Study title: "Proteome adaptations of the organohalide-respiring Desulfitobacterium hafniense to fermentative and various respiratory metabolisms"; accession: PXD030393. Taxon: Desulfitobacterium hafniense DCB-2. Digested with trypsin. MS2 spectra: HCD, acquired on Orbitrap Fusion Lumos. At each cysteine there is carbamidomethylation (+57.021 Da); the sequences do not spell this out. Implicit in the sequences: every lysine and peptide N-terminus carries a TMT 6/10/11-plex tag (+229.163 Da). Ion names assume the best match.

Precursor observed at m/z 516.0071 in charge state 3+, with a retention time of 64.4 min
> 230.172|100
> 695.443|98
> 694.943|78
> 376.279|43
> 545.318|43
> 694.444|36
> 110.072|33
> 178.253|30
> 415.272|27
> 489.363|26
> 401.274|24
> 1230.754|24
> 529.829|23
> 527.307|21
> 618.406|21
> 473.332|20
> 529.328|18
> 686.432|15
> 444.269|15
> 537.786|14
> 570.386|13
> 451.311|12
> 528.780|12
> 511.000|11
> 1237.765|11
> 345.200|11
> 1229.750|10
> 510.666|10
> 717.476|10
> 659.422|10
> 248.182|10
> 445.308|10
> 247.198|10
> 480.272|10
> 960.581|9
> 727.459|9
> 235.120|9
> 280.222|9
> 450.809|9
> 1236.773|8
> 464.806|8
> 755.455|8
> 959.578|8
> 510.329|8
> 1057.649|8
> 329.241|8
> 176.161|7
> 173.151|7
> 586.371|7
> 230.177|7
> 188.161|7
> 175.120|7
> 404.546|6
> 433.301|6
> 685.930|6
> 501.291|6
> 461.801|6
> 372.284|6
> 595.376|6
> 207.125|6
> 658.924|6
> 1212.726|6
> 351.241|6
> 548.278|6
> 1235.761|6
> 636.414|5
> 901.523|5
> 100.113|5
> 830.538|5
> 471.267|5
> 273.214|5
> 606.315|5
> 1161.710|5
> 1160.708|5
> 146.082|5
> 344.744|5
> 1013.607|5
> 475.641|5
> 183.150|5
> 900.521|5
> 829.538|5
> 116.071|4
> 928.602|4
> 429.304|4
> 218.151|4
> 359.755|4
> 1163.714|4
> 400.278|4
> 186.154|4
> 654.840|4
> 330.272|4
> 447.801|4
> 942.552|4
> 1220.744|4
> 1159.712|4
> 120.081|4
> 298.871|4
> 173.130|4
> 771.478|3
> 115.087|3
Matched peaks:
y(1): 376.279
y(2): 489.363
y(3): 618.406
y(4): 717.476
y(6): 959.578
b(2)++: 351.241
b(3): 829.538
b(3)++: 415.272
b(4): 928.602
b(4)++: 464.806
b(5): 1057.649
b(5)++: 529.328
y(6)-NH3: 942.552
prec-NH3+++: 510.329
tag ion: 230.172
prec-NH3+++ iso1: 510.666
prec-NH3+++ iso2: 511.000
b(5)++ iso1: 529.829
y(6) iso1: 960.581
Plausible peptides:
1. KNQVELK: 99%
Mass error: +8.8 ppm
Intensity explained: 28%
Bond coverage: 6 of 6
From protein: ATPase AAA-type core domain-containing protein (Dhaf_4680, B8FXS6)
Taxon: Desulfitobacterium hafniense
Measured neutral mass: 1544.999 Da